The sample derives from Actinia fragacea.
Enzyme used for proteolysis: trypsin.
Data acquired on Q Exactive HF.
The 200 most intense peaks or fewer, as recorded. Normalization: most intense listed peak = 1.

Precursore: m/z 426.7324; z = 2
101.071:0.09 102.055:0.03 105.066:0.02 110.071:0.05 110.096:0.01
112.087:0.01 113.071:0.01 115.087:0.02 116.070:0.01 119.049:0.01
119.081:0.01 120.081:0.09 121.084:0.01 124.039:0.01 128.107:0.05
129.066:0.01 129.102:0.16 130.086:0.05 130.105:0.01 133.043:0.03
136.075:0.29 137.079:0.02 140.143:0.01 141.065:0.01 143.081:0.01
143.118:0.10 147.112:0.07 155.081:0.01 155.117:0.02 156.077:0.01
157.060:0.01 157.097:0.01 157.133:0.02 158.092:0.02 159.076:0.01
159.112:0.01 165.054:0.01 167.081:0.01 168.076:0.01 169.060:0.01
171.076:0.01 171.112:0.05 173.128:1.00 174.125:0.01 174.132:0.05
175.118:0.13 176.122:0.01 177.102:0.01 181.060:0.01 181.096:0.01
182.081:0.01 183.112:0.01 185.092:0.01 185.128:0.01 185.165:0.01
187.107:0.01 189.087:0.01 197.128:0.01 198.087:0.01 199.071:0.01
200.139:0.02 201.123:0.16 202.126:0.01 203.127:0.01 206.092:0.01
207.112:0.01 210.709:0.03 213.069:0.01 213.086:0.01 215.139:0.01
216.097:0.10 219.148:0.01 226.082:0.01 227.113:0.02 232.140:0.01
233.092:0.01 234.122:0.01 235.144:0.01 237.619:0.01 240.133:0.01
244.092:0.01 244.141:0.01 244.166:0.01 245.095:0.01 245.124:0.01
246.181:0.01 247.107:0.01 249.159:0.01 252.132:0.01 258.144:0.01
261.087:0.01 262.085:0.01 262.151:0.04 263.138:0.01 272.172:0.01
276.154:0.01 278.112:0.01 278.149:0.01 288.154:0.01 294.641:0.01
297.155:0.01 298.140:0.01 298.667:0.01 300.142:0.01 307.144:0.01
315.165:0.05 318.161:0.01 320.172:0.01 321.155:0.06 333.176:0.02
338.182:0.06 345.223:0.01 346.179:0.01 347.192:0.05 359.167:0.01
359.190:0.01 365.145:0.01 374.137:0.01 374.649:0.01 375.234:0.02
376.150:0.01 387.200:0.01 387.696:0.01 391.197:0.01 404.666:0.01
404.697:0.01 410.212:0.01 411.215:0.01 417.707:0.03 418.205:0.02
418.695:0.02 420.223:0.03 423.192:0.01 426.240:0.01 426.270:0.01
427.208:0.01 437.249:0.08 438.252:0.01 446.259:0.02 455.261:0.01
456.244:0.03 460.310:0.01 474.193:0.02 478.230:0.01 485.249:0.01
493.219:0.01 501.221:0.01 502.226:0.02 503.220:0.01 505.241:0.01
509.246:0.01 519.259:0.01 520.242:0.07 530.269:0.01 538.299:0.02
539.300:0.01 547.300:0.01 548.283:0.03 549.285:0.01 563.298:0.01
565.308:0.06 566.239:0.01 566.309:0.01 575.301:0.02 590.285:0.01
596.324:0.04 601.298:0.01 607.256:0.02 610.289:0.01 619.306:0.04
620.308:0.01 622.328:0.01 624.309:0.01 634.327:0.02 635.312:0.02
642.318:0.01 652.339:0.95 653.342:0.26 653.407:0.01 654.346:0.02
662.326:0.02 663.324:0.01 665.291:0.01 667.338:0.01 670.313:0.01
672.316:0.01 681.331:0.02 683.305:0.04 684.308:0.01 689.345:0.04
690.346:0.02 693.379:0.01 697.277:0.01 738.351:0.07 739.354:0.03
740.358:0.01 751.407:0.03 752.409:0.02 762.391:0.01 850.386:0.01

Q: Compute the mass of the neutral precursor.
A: Take the m/z, subtract 1.00728, multiply what remains by 2, and you get 851.450 Da.

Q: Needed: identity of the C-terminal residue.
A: Arginine (R).

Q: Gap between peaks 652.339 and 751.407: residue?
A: The residue mass of valine (V) is 99.068, which matches the gap of 99.068.

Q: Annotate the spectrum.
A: 175.12 -> y1 +R | 338.18 -> y2 +Y | 437.25 -> y3 +V | 565.31 -> y4 +Q | 652.34 -> y5 +S | 751.41 -> y6 +V | 201.12 -> b2 +TV | 288.15 -> b3 +S | 158.09 -> y1-NH3 | 320.17 -> y2-H2O | 321.16 -> y2-NH3 | 420.22 -> y3-NH3 | 547.30 -> y4-H2O | 548.28 -> y4-NH3 | 634.33 -> y5-H2O | 635.31 -> y5-NH3 | 318.16 -> y5-NH3++ | 183.11 -> b2-H2O | 173.13 -> a2 | 159.11 -> internal VS-CO | 187.11 -> internal VS | 198.09 -> internal SQ-H2O | 216.10 -> internal SQ | 235.14 -> internal VY-CO | 263.14 -> internal VY | 297.16 -> internal VSQ-H2O | 315.17 -> internal VSQ | 391.20 -> internal QVY | 478.23 -> internal SQVY | 101.07 -> immonium Q | 112.09 -> immonium R-NH3 | 136.08 -> immonium Y | 137.08 -> immonium Y iso1 | 174.13 -> a2 iso1 | 176.12 -> y1 iso1 | 202.13 -> b2 iso1 | 438.25 -> y3 iso1 | 549.29 -> y4-NH3 iso1 | 566.31 -> y4 iso1 | 653.34 -> y5 iso1 | 654.35 -> y5 iso2 | 752.41 -> y6 iso1

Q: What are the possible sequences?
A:
1) TVSQVYR, 0.99

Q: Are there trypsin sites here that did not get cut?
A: No missed cleavages.

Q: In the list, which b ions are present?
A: b2 and b3.